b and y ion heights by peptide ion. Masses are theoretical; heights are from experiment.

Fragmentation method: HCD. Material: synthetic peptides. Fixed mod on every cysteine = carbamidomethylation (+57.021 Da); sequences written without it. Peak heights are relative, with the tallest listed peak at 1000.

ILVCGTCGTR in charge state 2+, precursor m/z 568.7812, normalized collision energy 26
175.119 (rel. int. 20) "y1"
227.175 (rel. int. 860) "b2"
326.244 (rel. int. 150) "b3"
333.188 (rel. int. 30) "y3"
406.163 (rel. int. 230) "y7^2"
455.697 (rel. int. 590) "y8^2"
486.274 (rel. int. 40) "b4"
493.219 (rel. int. 50) "y4"
512.239 (rel. int. 160) "y9^2"
594.266 (rel. int. 50) "y5"
651.288 (rel. int. 480) "y6"
811.319 (rel. int. 970) "y7"
910.387 (rel. int. 1000) "y8"
1023.471 (rel. int. 90) "y9"

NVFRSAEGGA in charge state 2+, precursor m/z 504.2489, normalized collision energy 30
147.076 (rel. int. 180) "y2"
204.098 (rel. int. 110) "y3"
214.119 (rel. int. 180) "b2"
333.140 (rel. int. 30) "y4"
431.214 (rel. int. 20) "b8^2"
447.227 (rel. int. 10) "y9^2"
517.288 (rel. int. 30) "b4"
604.320 (rel. int. 10) "b5"
647.311 (rel. int. 100) "y7"
675.357 (rel. int. 90) "b6"
794.379 (rel. int. 1000) "y8"
804.400 (rel. int. 280) "b7"
861.421 (rel. int. 160) "b8"
893.448 (rel. int. 20) "y9"
918.443 (rel. int. 100) "b9"

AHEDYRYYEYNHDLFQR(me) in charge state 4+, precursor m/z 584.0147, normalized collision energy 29
189.135 (rel. int. 70) "y1"
209.103 (rel. int. 670) "b2"
317.193 (rel. int. 60) "y2"
338.146 (rel. int. 90) "b3"
386.672 (rel. int. 20) "b6^2"
415.219 (rel. int. 210) "y6^2"
453.173 (rel. int. 490) "b4"
464.262 (rel. int. 290) "y3"
472.241 (rel. int. 50) "y7^2"
547.895 (rel. int. 70) "b12^3"
549.736 (rel. int. 20) "b8^2"
553.773 (rel. int. 60) "y8^2"
577.346 (rel. int. 510) "y4"
586.238 (rel. int. 360) "b13^3"
614.257 (rel. int. 130) "b9^2"
618.294 (rel. int. 30) "y9^2"
623.932 (rel. int. 50) "b14^3"
627.629 (rel. int. 1000) "y13^3"
665.971 (rel. int. 80) "y14^3"
692.373 (rel. int. 470) "y5"
695.789 (rel. int. 110) "b10^2"
699.826 (rel. int. 30) "y10^2"
708.985 (rel. int. 500) "y15^3"
752.810 (rel. int. 160) "b11^2"
754.672 (rel. int. 60) "y16^3"
781.357 (rel. int. 30) "y11^2"
829.432 (rel. int. 70) "y6"
878.853 (rel. int. 20) "b13^2"
943.474 (rel. int. 20) "y7"
1227.506 (rel. int. 10) "b9"

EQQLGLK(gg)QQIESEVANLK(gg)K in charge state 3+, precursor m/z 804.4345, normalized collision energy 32
147.113 (rel. int. 120) "y1"
258.108 (rel. int. 430) "b2"
386.167 (rel. int. 350) "b3"
389.251 (rel. int. 780) "y2"
393.745 (rel. int. 20) "y6^2"
499.251 (rel. int. 360) "b4"
501.783 (rel. int. 20) "y8^2"
502.335 (rel. int. 320) "y3"
520.280 (rel. int. 30) "b8^2"
556.273 (rel. int. 60) "b5"
566.304 (rel. int. 40) "y9^2"
584.309 (rel. int. 70) "b9^2"
616.378 (rel. int. 520) "y4"
669.357 (rel. int. 320) "b6"
687.415 (rel. int. 1000) "y5"
786.483 (rel. int. 570) "y6"
871.973 (rel. int. 180) "y13^2"
911.495 (rel. int. 170) "b7"
915.526 (rel. int. 260) "y7"
928.515 (rel. int. 80) "y14^2"
957.026 (rel. int. 210) "y15^2"
1002.558 (rel. int. 880) "y8"
1013.568 (rel. int. 140) "y16^2"
1039.553 (rel. int. 60) "b8"
1077.598 (rel. int. 40) "y17^2"
1131.600 (rel. int. 900) "y9"
1167.612 (rel. int. 60) "b9"
1244.684 (rel. int. 360) "y10"
1280.696 (rel. int. 20) "b10"
1372.743 (rel. int. 180) "y11"
1500.802 (rel. int. 120) "y12"

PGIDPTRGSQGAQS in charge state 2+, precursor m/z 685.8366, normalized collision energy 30
155.081 (rel. int. 290) "b2"
234.108 (rel. int. 140) "y2"
268.166 (rel. int. 190) "b3"
383.193 (rel. int. 1000) "b4"
505.257 (rel. int. 70) "b10^2"
533.767 (rel. int. 110) "b11^2"
569.286 (rel. int. 180) "b12^2"
633.315 (rel. int. 490) "b13^2"
737.394 (rel. int. 50) "b7"
881.448 (rel. int. 50) "b9"
988.481 (rel. int. 790) "y10"
1009.506 (rel. int. 110) "b10"
1066.528 (rel. int. 70) "b11"
1103.508 (rel. int. 220) "y11"
1137.565 (rel. int. 370) "b12"
1216.592 (rel. int. 40) "y12"
1273.613 (rel. int. 90) "y13"

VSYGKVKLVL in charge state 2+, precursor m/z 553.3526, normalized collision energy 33
132.102 (rel. int. 170) "y1"
187.108 (rel. int. 570) "b2"
231.170 (rel. int. 390) "y2"
344.254 (rel. int. 40) "y3"
378.771 (rel. int. 60) "y7^2"
407.193 (rel. int. 40) "b4"
438.271 (rel. int. 300) "b8^2"
460.302 (rel. int. 500) "y8^2"
472.349 (rel. int. 210) "y4"
487.805 (rel. int. 170) "b9^2"
503.818 (rel. int. 730) "y9^2"
535.287 (rel. int. 250) "b5"
571.418 (rel. int. 160) "y5"
634.356 (rel. int. 200) "b6"
699.513 (rel. int. 60) "y6"
756.534 (rel. int. 430) "y7"
762.451 (rel. int. 140) "b7"
875.535 (rel. int. 1000) "b8"
919.598 (rel. int. 300) "y8"
974.603 (rel. int. 90) "b9"
1006.630 (rel. int. 200) "y9"

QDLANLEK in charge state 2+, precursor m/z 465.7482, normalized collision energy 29
147.113 (rel. int. 410) "y1"
244.093 (rel. int. 130) "b2"
276.155 (rel. int. 270) "y2"
287.663 (rel. int. 20) "y5^2"
344.205 (rel. int. 110) "y6^2"
357.177 (rel. int. 90) "b3"
389.239 (rel. int. 240) "y3"
428.214 (rel. int. 30) "b4"
503.282 (rel. int. 570) "y4"
574.320 (rel. int. 1000) "y5"
687.404 (rel. int. 420) "y6"
784.384 (rel. int. 30) "b7"
802.430 (rel. int. 220) "y7"

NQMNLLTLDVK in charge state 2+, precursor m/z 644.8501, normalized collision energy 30
147.113 (rel. int. 200) "y1"
243.109 (rel. int. 790) "b2"
246.181 (rel. int. 260) "y2"
361.208 (rel. int. 160) "y3"
374.149 (rel. int. 180) "b3"
474.292 (rel. int. 140) "y4"
488.192 (rel. int. 50) "b4"
575.340 (rel. int. 450) "y5"
601.276 (rel. int. 90) "b5"
688.424 (rel. int. 580) "y6"
801.508 (rel. int. 230) "y7"
915.551 (rel. int. 780) "y8"
1046.591 (rel. int. 1000) "y9"

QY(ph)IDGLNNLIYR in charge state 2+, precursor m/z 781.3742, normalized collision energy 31
175.119 (rel. int. 220) "y1"
338.182 (rel. int. 460) "y2"
372.096 (rel. int. 420) "b2"
451.266 (rel. int. 300) "y3"
485.180 (rel. int. 130) "b3"
564.350 (rel. int. 140) "y4"
600.207 (rel. int. 30) "b4"
657.228 (rel. int. 30) "b5"
678.393 (rel. int. 240) "y5"
792.436 (rel. int. 660) "y6"
905.520 (rel. int. 170) "y7"
962.542 (rel. int. 810) "y8"
1077.569 (rel. int. 1000) "y9"
1190.653 (rel. int. 580) "y10"
1433.682 (rel. int. 80) "y11"

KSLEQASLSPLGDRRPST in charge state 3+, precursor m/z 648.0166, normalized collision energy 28
308.680 (rel. int. 214) "y5^2"
643.347 (rel. int. 214) "y12^2"
678.865 (rel. int. 286) "y13^2"
742.894 (rel. int. 357) "y14^2"
807.416 (rel. int. 357) "y15^2"
863.958 (rel. int. 500) "y16^2"
907.474 (rel. int. 1000) "y17^2"

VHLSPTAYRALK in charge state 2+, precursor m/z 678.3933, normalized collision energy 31
147.113 (rel. int. 60) "y1"
237.135 (rel. int. 1000) "b2"
331.234 (rel. int. 10) "y3"
350.219 (rel. int. 550) "b3"
437.251 (rel. int. 190) "b4"
460.272 (rel. int. 20) "y8^2"
487.335 (rel. int. 20) "y4"
560.330 (rel. int. 20) "y10^2"
605.341 (rel. int. 50) "b11^2"
628.859 (rel. int. 270) "y11^2"
635.351 (rel. int. 10) "b6"
650.398 (rel. int. 10) "y5"
822.483 (rel. int. 20) "y7"
919.536 (rel. int. 610) "y8"
1006.568 (rel. int. 770) "y9"
1119.652 (rel. int. 820) "y10"